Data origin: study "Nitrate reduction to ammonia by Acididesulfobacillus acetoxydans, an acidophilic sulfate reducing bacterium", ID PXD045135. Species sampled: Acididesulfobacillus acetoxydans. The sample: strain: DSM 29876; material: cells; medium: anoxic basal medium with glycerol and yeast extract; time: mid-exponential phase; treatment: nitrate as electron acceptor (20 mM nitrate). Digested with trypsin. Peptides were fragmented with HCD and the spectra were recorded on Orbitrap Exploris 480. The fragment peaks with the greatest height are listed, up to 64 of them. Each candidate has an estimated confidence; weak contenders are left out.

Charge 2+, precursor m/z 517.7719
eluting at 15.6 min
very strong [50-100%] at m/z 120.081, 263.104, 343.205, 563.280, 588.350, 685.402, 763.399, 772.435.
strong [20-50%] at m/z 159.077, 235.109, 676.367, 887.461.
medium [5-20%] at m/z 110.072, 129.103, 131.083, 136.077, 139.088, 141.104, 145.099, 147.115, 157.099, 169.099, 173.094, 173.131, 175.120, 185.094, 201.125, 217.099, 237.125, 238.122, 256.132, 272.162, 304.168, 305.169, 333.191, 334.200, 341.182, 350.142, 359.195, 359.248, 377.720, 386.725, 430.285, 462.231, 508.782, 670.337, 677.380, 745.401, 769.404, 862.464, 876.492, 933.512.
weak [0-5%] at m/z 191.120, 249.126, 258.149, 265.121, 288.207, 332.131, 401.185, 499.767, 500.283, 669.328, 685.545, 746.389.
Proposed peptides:
- FDSPASAAIR	confident, 99%
Chemical formula: C45H71N13O15; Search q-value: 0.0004; From protein: CobQ/CobB/MinD/ParA nucleotide binding domain protein (DEACI_1027, A0A8S0WM81); Organism: Acididesulfobacillus acetoxydans; Observed mass: 1033.529 Da
Assignments: 175.120 y1; 288.207 y2; 588.350 y6; 685.402 y7; 343.205 y7^2; 772.435 y8; 386.725 y8^2; 887.461 y9; 263.104 b2; 500.283 y5-NH3; 334.200 y7-H2O^2; 377.720 y8-H2O^2; 235.109 a2; 141.104 PA-CO internal; 157.099 SP-CO internal; 169.099 PA internal; 185.094 SP internal; 238.122 SPA-H2O internal; 256.132 SPA internal; 120.081 F immonium
Probable co-eluting peptide: TGLSLTESAR [z=2] - 159.077 b2; 272.162 b3; 333.191 y3; 359.195 b4; 462.231 y4; 563.280 y5; 676.367 y6; 763.399 y7